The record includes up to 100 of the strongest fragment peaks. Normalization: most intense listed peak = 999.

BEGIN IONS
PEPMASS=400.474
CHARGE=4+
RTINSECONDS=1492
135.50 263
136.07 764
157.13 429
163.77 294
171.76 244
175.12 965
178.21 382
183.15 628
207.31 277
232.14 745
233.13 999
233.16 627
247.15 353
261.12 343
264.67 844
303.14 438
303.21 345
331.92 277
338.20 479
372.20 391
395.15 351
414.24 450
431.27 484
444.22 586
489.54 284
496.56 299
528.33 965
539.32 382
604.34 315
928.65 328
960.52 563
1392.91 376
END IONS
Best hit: PLYHKLGDFPQKR
Probability correct: 99%
Alternative assignments: -
Modified residues: none
Molecular formula: C75H115N21O18
Calculated mass: 1597.8729 Da
Share of listed intensity explained: 44%
Backbone bonds with an ion: 6 of 12
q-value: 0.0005
Protein: Homogentisate 1,2-dioxygenase (Fjoh_0728, A5FM05)
Residues: 2-14
Order not shown by the fragments: P1-K5, L6-D8
Peaks accounted for: imm Y at 136.07 | y1 at 175.12 | a2 at 183.15 | y4^2 at 264.67 | y2 at 303.21 | y5^2 at 338.20 | y3-NH3 at 414.24 | y3 at 431.27 | y4 at 528.33 | y10-H2O^2 at 604.34 | y8 at 960.52

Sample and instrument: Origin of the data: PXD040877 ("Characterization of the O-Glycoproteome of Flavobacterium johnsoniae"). The sample material stems from Flavobacterium johnsoniae UW101. The sample: strain: UW101; extract: SDS-PAGE gel bands, trypsin digest. Enzyme: trypsin. Which instrument? Orbitrap Fusion Lumos.